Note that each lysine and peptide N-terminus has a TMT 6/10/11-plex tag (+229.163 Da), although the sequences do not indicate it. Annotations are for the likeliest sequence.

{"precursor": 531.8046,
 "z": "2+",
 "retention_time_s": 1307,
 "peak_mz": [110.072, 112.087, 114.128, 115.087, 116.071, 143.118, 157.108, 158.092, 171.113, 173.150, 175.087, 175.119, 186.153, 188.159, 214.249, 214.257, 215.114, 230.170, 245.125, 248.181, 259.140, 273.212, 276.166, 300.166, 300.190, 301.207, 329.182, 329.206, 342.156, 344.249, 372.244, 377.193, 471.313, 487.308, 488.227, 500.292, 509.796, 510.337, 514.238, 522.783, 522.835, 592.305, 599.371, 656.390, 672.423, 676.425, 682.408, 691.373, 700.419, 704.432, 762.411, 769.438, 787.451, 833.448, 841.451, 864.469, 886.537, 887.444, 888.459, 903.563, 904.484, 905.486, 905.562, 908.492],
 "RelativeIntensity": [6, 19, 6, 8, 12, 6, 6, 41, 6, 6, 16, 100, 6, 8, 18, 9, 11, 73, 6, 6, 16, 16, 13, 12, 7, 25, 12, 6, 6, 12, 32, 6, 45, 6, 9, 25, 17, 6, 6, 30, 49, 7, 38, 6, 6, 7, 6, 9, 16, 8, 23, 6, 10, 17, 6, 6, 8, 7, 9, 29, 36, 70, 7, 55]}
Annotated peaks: imm R-NH3 at 112.087; y(1)-H2O at 157.108; y(1)-NH3 at 158.092; y(1) at 175.119; cleaved tag at 230.170; y(2)-NH3 at 259.140; a(1) at 273.212; y(2) at 276.166; b(1) at 301.207; internal VQT at 329.182; a(2) at 344.249; b(2) at 372.244; b(3) at 471.313; y(5) at 592.305; b(4) at 599.371; a(5) at 672.423; b(5)-H2O at 682.408; y(6) at 691.373; b(5) at 700.419; y(7) at 762.411; b(6)-H2O at 769.438; b(6) at 787.451
ID: AAVQTSTR (confident, 99%)
Molecular formula: C41[13C]4H80N13[15N]O15 | Monoisotopic mass: 1061.6032 Da | Precursor mass error: -8.1 ppm | Bond coverage: 7 of 7 | Protein: Ubiquitin-associated domain-containing protein 1 (UBAC1, F7BE56) | Location: 139-146 | Residues the ladder does not order: none

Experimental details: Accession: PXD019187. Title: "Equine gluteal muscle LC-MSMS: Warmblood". Organism: Equus caballus. Sample details: strain: Warmblood; material: gluteus medius muscle; mixed groups: myofibrillar myopathy and control horses in one TMT10 set; extract: RIPA buffer protein extract, tryptic peptides. Protein cleavage by trypsin. The spectra were recorded on Q Exactive HF.